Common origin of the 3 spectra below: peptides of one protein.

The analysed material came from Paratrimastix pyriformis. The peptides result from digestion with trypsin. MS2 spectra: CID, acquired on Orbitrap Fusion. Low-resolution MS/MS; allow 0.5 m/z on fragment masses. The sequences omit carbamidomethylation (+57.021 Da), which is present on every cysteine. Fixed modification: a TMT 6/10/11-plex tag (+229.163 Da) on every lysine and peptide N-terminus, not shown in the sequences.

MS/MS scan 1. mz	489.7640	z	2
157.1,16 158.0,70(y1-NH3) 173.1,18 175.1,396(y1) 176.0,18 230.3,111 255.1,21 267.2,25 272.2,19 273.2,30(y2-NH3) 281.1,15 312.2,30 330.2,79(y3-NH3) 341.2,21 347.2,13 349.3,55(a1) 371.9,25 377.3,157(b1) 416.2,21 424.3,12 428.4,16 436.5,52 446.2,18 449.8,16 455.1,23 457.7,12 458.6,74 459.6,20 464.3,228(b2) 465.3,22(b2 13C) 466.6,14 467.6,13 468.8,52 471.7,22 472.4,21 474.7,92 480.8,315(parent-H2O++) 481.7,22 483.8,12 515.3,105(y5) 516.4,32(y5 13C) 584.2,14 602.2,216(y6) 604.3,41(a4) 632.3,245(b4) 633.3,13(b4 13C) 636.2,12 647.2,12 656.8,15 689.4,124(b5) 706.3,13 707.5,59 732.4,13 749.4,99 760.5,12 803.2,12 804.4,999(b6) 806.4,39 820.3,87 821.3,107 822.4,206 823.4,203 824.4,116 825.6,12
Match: FSPAGDR
Confidence in the match: 0.98

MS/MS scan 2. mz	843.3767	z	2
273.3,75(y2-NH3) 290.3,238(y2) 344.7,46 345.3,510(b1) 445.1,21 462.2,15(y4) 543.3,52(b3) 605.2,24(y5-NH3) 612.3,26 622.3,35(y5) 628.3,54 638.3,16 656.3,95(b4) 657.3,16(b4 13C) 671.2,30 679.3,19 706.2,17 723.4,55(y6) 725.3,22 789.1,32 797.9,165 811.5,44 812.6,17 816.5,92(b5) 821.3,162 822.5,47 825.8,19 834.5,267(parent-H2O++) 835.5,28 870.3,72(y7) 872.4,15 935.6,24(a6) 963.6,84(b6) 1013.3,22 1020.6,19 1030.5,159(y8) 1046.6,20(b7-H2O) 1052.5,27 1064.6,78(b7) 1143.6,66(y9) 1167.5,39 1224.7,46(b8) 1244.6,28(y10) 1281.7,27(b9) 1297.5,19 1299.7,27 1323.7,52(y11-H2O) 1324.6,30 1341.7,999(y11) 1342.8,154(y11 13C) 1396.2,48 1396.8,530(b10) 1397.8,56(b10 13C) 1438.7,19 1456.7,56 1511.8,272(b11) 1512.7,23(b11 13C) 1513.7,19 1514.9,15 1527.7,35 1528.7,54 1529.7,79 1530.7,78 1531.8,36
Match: DPTLCFTCGDDR
Confidence in the match: 0.99

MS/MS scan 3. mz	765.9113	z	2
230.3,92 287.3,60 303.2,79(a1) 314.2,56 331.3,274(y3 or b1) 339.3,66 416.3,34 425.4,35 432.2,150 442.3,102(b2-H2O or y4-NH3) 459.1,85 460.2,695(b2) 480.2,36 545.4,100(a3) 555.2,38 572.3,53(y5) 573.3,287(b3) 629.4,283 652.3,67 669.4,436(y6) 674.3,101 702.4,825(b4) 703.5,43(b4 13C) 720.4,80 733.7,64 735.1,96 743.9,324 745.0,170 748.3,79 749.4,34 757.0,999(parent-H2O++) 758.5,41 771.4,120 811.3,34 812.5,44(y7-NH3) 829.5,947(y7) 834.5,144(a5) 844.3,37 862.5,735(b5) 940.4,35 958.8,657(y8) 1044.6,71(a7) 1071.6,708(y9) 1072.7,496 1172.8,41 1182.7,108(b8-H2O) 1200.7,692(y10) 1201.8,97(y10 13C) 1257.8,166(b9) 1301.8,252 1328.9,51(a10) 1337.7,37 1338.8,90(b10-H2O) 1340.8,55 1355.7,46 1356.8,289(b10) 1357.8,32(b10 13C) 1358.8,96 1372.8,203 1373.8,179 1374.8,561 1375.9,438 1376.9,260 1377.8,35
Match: TEIECPLQGVR
Confidence in the match: 0.99

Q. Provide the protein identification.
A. Microtubule-associated protein (PAPYR_3485, A0ABQ8USV7).

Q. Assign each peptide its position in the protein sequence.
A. TEIECPLQGVR (92-102), DPTLCFTCGDDR (580-591), FSPAGDR (661-667).

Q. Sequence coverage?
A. 30 of 841 residues, which is 4%.